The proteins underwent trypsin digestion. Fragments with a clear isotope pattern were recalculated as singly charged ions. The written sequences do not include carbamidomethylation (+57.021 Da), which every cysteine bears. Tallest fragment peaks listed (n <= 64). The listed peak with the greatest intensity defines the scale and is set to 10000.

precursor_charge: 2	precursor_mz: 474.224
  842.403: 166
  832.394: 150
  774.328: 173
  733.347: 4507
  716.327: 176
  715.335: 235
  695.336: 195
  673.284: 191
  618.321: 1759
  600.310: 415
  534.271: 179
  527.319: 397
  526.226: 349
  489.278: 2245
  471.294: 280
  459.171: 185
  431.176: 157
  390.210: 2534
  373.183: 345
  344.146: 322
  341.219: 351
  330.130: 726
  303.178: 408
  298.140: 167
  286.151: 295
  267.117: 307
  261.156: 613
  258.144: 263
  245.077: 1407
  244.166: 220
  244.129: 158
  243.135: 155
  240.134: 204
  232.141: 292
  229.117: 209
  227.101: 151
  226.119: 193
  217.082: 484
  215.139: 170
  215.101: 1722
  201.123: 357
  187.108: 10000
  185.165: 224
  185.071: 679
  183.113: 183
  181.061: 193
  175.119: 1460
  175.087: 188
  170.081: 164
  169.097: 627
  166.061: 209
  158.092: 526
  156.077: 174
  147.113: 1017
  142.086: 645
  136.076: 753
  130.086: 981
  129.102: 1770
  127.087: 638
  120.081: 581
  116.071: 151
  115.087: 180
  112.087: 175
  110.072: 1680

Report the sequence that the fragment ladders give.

In neutral form, the 2+ precursor at m/z 474.224 has a mass of 946.433 Da.

y ladder, starting at 19.018 for water plus a proton, read from the C-terminus:
y1 175.119: +156.101 = R
y2 232.141: +57.022 = G
y3 303.178: +71.037 = A
y4 390.210: +87.032 = S
y5 489.278: +99.068 = V
y6 618.321: +129.043 = E
y7 733.347: +115.026 = D
Remaining mass between the last y ion and MH+: 214.09 = a gap that may be D + V (this step gives no order)

b ladder as read from the N-terminus, with a proton (1.007) as the base:
b2 215.101: +214.094 = a gap that may be D + V (this step gives no order)
b3 330.130: +115.029 = D
b4 459.171: +129.041 = E

These steps get as far as (214.094 Da)DEVSAGR, leaving the gaps open.

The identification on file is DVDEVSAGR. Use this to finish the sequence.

DV accounts for the 214.094 gap (calc. 214.095).
Calculated mass 946.436 Da; observed 946.433 Da.

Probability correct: 0.99
Ions assigned:
187.108,a2
733.347,y7
390.210,y4
489.278,y5
618.321,y6
215.101,b2
175.119,y1
245.077,internal-DE
330.130,b3
158.092,y1-17
217.082,internal-DE-28
600.310,y6-18
303.178,y3
201.123,internal-EV-28
373.183,y4-17
344.146,internal-VDE
286.151,y3-17
232.141,y2
258.144,internal-VSA
715.335,y7-18
229.117,internal-EV
240.134,internal-VSA-18
459.171,b4
716.327,y7-17
112.087,imm R-17
431.176,a4